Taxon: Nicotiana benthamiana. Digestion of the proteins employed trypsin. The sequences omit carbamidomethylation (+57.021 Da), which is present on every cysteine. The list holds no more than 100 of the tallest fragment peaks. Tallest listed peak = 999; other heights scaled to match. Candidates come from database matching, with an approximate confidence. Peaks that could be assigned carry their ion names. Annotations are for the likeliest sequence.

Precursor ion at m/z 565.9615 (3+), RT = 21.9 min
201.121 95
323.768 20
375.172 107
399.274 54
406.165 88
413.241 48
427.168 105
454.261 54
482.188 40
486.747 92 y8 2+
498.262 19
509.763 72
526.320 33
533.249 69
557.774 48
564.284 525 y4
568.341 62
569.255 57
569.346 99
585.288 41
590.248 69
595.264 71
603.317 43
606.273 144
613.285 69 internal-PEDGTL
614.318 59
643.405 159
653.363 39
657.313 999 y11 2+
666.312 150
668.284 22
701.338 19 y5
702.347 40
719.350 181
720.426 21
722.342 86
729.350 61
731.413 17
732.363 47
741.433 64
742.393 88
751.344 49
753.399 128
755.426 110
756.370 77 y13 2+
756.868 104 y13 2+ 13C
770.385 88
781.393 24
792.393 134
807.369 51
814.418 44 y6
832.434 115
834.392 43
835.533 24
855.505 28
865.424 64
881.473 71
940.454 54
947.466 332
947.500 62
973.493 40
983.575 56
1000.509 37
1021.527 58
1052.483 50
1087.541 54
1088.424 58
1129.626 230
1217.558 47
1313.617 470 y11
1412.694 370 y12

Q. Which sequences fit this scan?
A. LAVVPEDGTLHPEYR (confident)

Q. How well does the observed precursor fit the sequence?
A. The m/z calculates to 565.9615, so the error is -0.1 ppm.

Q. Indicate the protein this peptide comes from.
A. indole-3-acetaldehyde oxidase (LOC107830961, A0A1S4DL79, Nicotiana tabacum), residues 506 to 520.

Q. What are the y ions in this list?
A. y4, y5, y6, y8, y11, y12 and y13.

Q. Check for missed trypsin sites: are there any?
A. No missed cleavages.